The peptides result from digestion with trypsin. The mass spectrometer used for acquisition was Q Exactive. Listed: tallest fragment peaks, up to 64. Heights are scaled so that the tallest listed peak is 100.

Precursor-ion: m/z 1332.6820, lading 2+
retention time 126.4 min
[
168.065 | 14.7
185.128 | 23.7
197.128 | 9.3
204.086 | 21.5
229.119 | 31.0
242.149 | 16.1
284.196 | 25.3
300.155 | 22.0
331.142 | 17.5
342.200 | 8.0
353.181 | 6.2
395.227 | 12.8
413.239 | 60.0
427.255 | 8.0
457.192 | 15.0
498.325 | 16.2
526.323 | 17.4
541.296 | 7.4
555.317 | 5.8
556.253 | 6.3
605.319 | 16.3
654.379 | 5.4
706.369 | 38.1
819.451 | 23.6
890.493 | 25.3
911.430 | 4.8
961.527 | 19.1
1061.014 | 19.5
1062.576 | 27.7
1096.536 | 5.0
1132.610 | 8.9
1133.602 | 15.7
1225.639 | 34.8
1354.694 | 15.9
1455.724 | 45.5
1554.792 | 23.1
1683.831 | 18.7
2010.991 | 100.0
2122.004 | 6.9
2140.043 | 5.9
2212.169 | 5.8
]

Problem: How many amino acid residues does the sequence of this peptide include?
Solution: 24 residues long.

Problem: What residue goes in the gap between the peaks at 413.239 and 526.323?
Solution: With a residue mass of 113.084, leucine or isoleucine (L/I) matches the gap of 113.084.

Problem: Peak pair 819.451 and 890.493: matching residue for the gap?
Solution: Measured gap 71.042 versus residue mass 71.037: a match to alanine (A).

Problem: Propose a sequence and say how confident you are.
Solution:
1. LAVEIQPTEEVTEYTAAITSETLR (0.99)

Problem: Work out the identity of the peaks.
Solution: 2010.991 -> y18, 413.239 -> b4, 1455.724 -> y13, 706.369 -> y6, 1225.639 -> y11, 229.119 -> VE internal, 1062.576 -> y10, 890.493 -> y8, 284.196 -> b3, 185.128 -> b2, 819.451 -> y7, 1554.792 -> y14, 300.155 -> AVE internal, 1061.014 -> y19-H2O²⁺, 961.527 -> y9, 1683.831 -> y15, 526.323 -> b5, 605.319 -> y5, 498.325 -> a5, 242.149 -> IQ internal, 1354.694 -> y12, 457.192 -> PTEE internal, 395.227 -> b4-H2O, 342.200 -> VEI internal, 2122.004 -> y19-NH3, 654.379 -> b6

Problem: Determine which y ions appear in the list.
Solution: y5, y6, y7, y8, y9, y10, y11, y12, y13, y14, y15 and y18.

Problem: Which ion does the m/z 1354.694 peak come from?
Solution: You are looking at y12 at m/z 1354.694, which corresponds to the last 12 residues (EYTAAITSETLR), charge 1+.

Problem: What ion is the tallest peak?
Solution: The identity of the m/z 2010.991 peak is y18: the last 18 residues (PTEEVTEYTAAITSETLR), charge 1+.